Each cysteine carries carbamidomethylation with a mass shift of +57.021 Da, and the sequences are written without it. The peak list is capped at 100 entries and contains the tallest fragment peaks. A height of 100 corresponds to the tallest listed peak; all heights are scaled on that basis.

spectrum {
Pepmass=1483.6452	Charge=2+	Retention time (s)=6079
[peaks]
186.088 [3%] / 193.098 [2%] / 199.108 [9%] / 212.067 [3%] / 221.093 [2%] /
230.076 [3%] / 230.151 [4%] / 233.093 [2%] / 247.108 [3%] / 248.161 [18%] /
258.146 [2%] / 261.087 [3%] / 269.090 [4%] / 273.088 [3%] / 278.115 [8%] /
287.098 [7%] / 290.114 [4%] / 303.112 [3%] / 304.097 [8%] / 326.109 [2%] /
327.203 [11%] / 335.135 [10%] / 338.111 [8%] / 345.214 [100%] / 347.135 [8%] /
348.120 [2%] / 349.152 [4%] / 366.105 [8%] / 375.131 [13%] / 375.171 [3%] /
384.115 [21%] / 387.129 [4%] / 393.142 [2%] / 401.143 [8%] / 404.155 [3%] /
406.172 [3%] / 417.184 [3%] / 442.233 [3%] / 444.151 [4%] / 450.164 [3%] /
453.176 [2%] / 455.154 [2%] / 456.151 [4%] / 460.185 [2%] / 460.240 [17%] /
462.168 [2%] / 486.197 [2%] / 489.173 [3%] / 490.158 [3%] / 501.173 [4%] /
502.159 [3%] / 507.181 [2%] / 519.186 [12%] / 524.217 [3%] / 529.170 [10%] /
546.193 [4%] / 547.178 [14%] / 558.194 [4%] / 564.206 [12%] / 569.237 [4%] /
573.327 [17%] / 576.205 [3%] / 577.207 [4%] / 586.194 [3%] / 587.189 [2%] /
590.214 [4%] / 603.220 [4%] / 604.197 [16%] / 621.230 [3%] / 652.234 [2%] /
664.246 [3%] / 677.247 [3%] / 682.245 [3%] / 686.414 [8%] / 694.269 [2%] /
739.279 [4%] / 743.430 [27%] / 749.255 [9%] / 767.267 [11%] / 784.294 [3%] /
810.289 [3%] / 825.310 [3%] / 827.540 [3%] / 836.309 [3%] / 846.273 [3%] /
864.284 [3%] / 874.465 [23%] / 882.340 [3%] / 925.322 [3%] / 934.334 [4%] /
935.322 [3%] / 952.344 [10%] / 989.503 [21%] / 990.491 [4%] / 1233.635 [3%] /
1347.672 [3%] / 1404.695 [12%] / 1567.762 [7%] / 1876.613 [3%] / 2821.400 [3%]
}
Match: GGDGNYGYNAATEEYGNMIDMGILDPTK (confidence 0.99)
Modified residues: none
Calculated monoisotopic mass: 2965.2746 Da
Precursor mass error: +0.4 ppm
Bonds covered: 18 of 27
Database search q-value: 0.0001
Fragment annotation: NA internal (186.088) | YG-CO internal (193.098) | PT internal (199.108) | b3-H2O (212.067) | YG internal (221.093) | b3 (230.076) | y2-H2O (230.151) | y2 (248.161) | b4-H2O (269.090) | NY internal (278.115) | b4 (287.098) | GNM internal (303.112) | DMG internal (304.097) | y3-H2O (327.203) | GNY internal (335.135) | y3 (345.214) | YNA internal (349.152) | b5-NH3 (384.115) | b5 (401.143) | GYNA internal (406.172) | IDMG internal (417.184) | y4-H2O (442.233) | DGNY internal (450.164) | y4 (460.240) | b6-H2O (546.193) | b6-NH3 (547.178) | b6 (564.206) | y5 (573.327) | b7-H2O (603.220) | b7-NH3 (604.197) | b7 (621.230) | y6 (686.414) | y7 (743.430) | b8-NH3 (767.267) | b8 (784.294) | y8 (874.465) | b10-NH3 (952.344) | y9 (989.503) | y11 (1233.635) | y12 (1347.672) | y13 (1404.695) | y14 (1567.762)

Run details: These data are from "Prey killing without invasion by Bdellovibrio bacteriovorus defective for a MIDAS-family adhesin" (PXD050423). Sample details: organism: Escherichia coli prey with Bdellovibrio bacteriovorus predator; strain: B. bacteriovorus HD100 Δbd0875 on E. coli S17-1; material: empty bdelloplasts enriched by Percoll gradient; genotype: predator deletion of bd0875 (MIDAS adhesin). Proteolytic enzyme: trypsin. Precursors were fragmented using HCD; instrument: Q Exactive.